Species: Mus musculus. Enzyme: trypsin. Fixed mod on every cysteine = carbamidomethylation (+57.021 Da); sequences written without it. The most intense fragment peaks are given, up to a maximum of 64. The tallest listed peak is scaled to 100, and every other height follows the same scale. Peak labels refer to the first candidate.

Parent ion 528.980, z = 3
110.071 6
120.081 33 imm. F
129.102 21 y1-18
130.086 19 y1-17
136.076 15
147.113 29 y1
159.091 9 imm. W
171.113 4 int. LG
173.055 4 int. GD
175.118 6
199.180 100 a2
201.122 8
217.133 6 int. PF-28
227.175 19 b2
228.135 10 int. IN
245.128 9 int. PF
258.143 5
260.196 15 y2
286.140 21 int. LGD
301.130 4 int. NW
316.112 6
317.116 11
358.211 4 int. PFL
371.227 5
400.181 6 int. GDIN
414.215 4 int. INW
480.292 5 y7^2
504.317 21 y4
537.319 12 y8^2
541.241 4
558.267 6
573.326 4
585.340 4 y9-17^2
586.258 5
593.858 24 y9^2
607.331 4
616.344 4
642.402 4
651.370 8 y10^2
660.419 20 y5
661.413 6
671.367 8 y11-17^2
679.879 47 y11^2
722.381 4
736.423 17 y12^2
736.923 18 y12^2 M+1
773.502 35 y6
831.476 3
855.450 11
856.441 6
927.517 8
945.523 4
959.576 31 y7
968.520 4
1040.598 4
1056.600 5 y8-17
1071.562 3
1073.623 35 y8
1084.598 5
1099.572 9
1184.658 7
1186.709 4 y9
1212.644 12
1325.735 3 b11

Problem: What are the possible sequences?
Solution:
1. LLGDINWLRPFLK (confident)

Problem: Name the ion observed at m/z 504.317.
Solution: m/z 504.317 is assigned as y4, that is, the last 4 residues (PFLK), charge 1+.

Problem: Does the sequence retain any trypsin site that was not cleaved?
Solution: None.

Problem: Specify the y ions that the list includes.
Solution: y1, y2, y4, y5, y6, y7, y8, y9, y10, y11 and y12.